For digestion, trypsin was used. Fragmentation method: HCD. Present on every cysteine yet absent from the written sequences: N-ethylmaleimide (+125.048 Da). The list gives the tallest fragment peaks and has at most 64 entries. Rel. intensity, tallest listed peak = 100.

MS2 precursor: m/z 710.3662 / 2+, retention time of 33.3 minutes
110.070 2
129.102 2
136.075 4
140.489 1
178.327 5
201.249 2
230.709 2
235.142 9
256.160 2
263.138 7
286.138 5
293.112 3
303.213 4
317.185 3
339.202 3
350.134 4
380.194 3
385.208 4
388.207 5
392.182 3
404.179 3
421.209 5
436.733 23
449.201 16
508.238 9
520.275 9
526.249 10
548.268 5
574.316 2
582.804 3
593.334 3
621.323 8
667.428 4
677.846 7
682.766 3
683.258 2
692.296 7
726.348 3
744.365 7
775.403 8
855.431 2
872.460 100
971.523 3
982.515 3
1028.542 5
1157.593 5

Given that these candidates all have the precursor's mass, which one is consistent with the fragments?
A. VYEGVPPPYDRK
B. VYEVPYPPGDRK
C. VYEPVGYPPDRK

A, peptide VYEGVPPPYDRK. Count the b and y ions that match: 12 for A, 5 for B and 7 for C.

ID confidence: 99%
Peak annotations: 872.460 y7 | 436.733 y7²⁺ | 449.201 b4 | 520.275 a5 | 235.142 a2 | 775.403 y6 | 263.138 b2 | 1028.542 y9 | 286.138 internal-EGV | 388.207 y6²⁺ | 1157.593 y10 | 421.209 a4 | 548.268 b5 | 136.075 immonium Y | 303.213 y2 | 350.134 internal-YEG | 392.182 b3 | 971.523 y8 | 293.112 internal-YE | 855.431 y7-NH3 | 129.102 y1-H2O